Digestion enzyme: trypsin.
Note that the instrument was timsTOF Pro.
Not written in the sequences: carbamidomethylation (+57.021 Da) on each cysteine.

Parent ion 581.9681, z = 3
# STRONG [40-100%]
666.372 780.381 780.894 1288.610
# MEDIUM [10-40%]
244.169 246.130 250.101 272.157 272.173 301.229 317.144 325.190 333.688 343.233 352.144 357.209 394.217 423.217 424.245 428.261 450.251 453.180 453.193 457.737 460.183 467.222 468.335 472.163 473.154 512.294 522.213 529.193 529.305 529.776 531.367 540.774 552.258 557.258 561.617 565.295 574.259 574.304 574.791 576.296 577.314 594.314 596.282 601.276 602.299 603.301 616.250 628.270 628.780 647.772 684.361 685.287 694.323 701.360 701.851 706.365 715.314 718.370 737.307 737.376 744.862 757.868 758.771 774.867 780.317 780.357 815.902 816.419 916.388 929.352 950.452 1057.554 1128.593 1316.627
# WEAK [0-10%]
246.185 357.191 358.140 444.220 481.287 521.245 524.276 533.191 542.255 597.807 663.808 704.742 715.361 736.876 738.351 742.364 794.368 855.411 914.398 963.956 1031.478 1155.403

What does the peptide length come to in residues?
Residues: 15.

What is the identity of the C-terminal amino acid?
Residue: lysine (K).

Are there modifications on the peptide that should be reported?
No, none to report.

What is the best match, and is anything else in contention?
1. AISALCAVYEHWVPK (confidence 99%)

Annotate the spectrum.
y2 244.169
y3 343.233
y4 529.305
y5 666.372
y5++ 333.688
y8 1057.554
y9 1128.593
y10 1288.610
y11++ 701.360
y12++ 736.876
y13++ 780.381
b3 272.157
y4-NH3 512.294
b4-H2O 325.190
prec-NH3+++ 576.296
internal-EHWV 552.258
internal-YEHW 616.250
y12++ isotope 737.376